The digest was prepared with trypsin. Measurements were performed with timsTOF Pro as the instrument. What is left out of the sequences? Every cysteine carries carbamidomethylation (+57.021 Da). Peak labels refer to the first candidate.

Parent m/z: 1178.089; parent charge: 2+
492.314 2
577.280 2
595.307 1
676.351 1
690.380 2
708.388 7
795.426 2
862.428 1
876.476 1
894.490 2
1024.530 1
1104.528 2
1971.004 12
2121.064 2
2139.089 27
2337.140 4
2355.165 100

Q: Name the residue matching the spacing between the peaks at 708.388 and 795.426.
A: The observed gap, 87.038, agrees with the residue mass of serine (S), 87.032.

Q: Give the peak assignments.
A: 577.280 y5; 676.351 y6; 862.428 y7; 1104.528 y9; 1971.004 y17; 2139.089 y19; 595.307 b6; 708.388 b7; 795.426 b8; 894.490 b9; 2121.064 y19-H2O; 690.380 b7-H2O; 876.476 b9-H2O; 2355.165 prec; 492.314 internal PAPLI

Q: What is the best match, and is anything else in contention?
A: SEPAPLISVEEVNQWVEEATK
How sure: 0.99

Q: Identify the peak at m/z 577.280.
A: The peak at m/z 577.280 is assigned to y5, which represents the last 5 residues (EEATK), charge 1+.

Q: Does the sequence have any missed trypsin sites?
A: No.

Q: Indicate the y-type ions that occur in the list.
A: y5, y6, y7, y9, y17 and y19.

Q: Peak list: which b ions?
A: b6, b7, b8 and b9.